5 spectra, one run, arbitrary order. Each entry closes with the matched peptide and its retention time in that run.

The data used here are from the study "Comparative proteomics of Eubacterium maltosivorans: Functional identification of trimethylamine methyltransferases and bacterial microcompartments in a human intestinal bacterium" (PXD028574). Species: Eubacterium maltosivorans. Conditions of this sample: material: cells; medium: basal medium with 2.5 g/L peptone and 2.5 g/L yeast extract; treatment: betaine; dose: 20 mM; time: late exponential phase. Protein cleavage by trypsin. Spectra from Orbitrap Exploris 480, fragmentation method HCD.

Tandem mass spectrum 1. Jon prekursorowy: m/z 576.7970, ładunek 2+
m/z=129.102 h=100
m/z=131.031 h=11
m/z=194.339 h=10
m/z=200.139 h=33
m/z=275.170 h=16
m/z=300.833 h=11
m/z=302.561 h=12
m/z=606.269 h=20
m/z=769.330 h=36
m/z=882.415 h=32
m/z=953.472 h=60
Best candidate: AKALYSEDAGK
Match confidence: very strong
What each peak is: 275.170 y3, 606.269 y6, 769.330 y7, 882.415 y8, 200.139 b2, 129.102 y1-18
RT (min): 6.3

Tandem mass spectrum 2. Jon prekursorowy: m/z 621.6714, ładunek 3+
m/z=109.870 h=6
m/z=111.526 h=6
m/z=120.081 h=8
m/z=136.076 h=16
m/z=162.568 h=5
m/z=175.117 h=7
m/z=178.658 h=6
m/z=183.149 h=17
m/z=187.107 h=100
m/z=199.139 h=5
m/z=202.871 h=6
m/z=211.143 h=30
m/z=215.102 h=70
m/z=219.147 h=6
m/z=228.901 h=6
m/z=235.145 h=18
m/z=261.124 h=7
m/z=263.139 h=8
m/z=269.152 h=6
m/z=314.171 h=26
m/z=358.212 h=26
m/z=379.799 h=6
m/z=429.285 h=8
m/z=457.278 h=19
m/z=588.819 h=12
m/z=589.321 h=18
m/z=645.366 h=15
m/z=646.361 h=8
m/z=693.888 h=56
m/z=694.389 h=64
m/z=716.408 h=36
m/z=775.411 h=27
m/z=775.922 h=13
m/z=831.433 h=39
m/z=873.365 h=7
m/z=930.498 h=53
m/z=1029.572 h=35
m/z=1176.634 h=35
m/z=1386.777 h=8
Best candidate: DVVYPLFVVDGENIKR
Match confidence: very strong
What each peak is: 175.117 y1, 716.408 y6, 831.433 y7, 930.498 y8, 1029.572 y9, 1176.634 y10, 588.819 y10^2, 645.366 y11^2, 1386.777 y12, 693.888 y12^2, 775.411 y13^2, 215.102 b2, 314.171 b3, 187.107 a2, 183.149 internal PL-28, 211.143 internal PL, 235.145 internal VY-28, 261.124 internal YP, 263.139 internal VY, 358.212 internal PLF, 457.278 internal PLFV, 120.081 imm. F, 136.076 imm. Y, 589.321 y10^2 M+1, 694.389 y12^2 M+1
RT (min): 34.7

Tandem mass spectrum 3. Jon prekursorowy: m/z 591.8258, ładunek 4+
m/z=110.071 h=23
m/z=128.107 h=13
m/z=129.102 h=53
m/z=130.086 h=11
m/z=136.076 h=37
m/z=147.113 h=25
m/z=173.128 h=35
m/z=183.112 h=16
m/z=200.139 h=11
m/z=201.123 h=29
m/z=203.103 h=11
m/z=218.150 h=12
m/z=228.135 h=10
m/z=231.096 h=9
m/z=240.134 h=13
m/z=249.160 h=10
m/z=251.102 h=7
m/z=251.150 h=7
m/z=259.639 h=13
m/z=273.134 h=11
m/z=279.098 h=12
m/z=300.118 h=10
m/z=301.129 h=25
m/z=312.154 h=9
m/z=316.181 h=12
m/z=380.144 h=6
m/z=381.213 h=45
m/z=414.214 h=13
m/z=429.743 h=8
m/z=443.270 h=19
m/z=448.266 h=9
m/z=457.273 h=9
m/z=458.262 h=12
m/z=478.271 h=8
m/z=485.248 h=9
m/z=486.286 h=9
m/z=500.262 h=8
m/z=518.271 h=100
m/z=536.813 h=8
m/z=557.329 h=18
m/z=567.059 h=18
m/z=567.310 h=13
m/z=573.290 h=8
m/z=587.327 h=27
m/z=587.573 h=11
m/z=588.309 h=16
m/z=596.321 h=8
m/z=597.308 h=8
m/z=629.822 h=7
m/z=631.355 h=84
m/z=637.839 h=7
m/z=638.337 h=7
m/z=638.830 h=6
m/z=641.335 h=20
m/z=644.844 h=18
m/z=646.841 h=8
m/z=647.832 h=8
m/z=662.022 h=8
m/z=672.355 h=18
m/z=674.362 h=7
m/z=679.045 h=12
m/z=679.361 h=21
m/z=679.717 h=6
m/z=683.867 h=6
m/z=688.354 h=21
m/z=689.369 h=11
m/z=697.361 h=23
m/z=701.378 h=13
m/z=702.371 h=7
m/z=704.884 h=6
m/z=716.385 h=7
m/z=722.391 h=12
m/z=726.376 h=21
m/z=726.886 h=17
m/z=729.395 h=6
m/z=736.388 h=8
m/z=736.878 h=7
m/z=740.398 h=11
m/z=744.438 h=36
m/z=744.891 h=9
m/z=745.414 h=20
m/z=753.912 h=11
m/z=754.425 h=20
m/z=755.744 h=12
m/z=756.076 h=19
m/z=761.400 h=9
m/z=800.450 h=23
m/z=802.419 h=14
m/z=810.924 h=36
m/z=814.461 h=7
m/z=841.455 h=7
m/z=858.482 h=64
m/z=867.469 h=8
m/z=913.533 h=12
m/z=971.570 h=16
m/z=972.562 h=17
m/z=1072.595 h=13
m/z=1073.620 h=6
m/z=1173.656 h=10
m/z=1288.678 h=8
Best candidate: VTEKVDKIYDTTLNIIHYAK
Match confidence: very strong
What each peak is: 147.113 y1, 218.150 y2, 381.213 y3, 518.271 y4, 259.639 y4^2, 631.355 y5, 316.181 y5^2, 744.438 y6, 858.482 y7, 429.743 y7^2, 971.570 y8, 486.286 y8^2, 536.813 y9^2, 1173.656 y10, 587.327 y10^2, 1288.678 y11, 644.844 y11^2, 726.376 y12^2, 679.045 y17^3, 755.744 y19^3, 567.059 y19^4, 201.123 b2, 458.262 b4, 557.329 b5, 672.355 b6, 800.450 b7, 913.533 b8, 457.273 b8^2, 596.321 b10^2, 646.841 b11^2, 697.361 b12^2, 753.912 b13^2, 810.924 b14^2, 867.469 b15^2, 662.022 b17^3, 716.385 b18^3, 129.102 y1-18, 130.086 y1-17, 200.139 y2-18, 500.262 y4-18, 841.455 y7-17, 183.112 b2-18, 312.154 b3-18, 448.266 b8-18^2, 637.839 b11-18^2, 688.354 b12-18^2, 744.891 b13-18^2, 802.419 b14-17^2, 173.128 a2, 587.573 precursor-17^4, 203.103 internal TT, 228.135 internal LN, 231.096 internal TE, 251.102 internal YD-28, 251.150 internal IH, 273.134 internal HY-28, 279.098 internal YD, 301.129 internal HY, 380.144 internal YDT, 414.214 internal IHY, 485.248 internal IHYA, 110.071 imm. H, 136.076 imm. Y, 567.310 y19^4 M+1, 638.337 b11-18^2 M+1, 756.076 y19^3 M+1
RT (min): 33.7

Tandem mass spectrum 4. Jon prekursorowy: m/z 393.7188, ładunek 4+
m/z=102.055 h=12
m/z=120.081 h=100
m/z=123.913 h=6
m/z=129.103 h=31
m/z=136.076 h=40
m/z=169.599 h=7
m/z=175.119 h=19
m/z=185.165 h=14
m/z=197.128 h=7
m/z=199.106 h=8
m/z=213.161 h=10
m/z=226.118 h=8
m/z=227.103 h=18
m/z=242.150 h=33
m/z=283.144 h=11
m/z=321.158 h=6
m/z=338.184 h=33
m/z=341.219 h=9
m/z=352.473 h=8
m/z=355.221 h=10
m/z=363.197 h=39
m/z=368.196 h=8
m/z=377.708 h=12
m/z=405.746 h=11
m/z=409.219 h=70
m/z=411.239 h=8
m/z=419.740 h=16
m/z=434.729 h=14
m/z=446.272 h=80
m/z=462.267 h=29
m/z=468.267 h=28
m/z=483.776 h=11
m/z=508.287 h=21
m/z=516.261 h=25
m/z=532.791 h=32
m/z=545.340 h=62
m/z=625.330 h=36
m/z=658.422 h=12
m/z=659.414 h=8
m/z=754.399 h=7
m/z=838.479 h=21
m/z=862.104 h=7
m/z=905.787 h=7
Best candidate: LRKDPVEPEVAYR
Match confidence: very strong
What each peak is: 175.119 y1, 338.184 y2, 409.219 y3, 508.287 y4, 355.221 b6^2, 838.479 b7, 419.740 b7^2, 468.267 b8^2, 532.791 b9^2, 321.158 y2-17, 102.055 imm. E, 136.076 imm. Y
Probable co-eluting peptide: GAIVGLTR, 2+, precursor 393.74. Ions: 242.150 b3, 341.219 b4, 446.272 y4, 545.340 y5, 658.422 y6
RT (min): 14.5

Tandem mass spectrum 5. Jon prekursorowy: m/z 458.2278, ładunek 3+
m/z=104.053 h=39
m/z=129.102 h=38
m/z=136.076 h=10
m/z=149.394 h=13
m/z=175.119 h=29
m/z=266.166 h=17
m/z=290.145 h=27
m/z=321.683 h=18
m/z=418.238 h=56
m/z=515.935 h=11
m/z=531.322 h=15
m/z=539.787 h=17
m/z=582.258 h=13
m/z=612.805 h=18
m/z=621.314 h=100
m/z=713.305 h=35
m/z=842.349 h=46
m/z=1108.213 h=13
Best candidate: MYRFDEIKDR
Match confidence: very strong
What each peak is: 175.119 y1, 290.145 y2, 418.238 y3, 531.322 y4, 266.166 y4^2, 539.787 y8^2, 621.314 y9^2, 713.305 b5, 842.349 b6, 321.683 y5-18^2, 612.805 y9-17^2, 104.053 imm. M, 136.076 imm. Y
RT (min): 20.3